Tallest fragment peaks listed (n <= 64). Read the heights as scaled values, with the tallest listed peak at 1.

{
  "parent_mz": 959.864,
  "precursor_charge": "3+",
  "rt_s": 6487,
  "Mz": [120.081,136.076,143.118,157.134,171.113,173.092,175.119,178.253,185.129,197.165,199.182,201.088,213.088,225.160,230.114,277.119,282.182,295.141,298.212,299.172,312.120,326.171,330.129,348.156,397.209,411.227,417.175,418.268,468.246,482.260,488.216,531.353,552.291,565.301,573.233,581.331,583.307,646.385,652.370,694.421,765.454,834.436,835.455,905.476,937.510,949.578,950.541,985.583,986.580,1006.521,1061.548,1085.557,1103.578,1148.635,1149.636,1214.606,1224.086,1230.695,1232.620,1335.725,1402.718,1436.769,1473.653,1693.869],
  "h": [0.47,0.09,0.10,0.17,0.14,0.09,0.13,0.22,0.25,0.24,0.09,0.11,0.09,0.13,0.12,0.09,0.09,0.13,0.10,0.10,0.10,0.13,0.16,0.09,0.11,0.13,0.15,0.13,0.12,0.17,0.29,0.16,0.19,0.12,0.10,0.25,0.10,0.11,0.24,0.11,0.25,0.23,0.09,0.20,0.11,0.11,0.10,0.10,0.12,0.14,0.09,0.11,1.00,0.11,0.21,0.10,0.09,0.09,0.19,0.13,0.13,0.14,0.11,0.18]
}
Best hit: ALLPDLAALALDGLQGLEPTAGMDIGTLK (about even, 50%); ALLPDLAALALDGLQGLEPTAGMDIGTIK (about even, 50%)
The I/L forms fit the peaks equally well.
Annotation, taking the likeliest candidate: 418.268 y4; 531.353 y5 +I; 646.385 y6 +D; 834.436 y8 +GM; 905.476 y9 +A; 1006.521 y10 +T; 1103.578 y11 +P; 552.291 y11++; 1232.620 y12 +E; 1402.718 y14 +GL; 185.129 b2 +AL; 298.212 b3 +L; 694.421 b7; 765.454 b8 +A; 949.578 b10 +LA; 1085.557 y11-H2O; 1214.606 y12-H2O; 157.134 a2; 230.114 TAG internal; 299.172 GLQ internal; 326.171 LPD internal; 397.209 PDLA internal; 468.246 PDLAA internal; 573.233 PTAGMD internal; 581.331 PDLAAL internal

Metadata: Species of origin: Moorella thermoacetica ATCC 39073. Experimental condition: strain: ATCC 39073. Peptides were produced with trypsin as the protease. Instrument used: Orbitrap Fusion Lumos. Fragmentation used: HCD.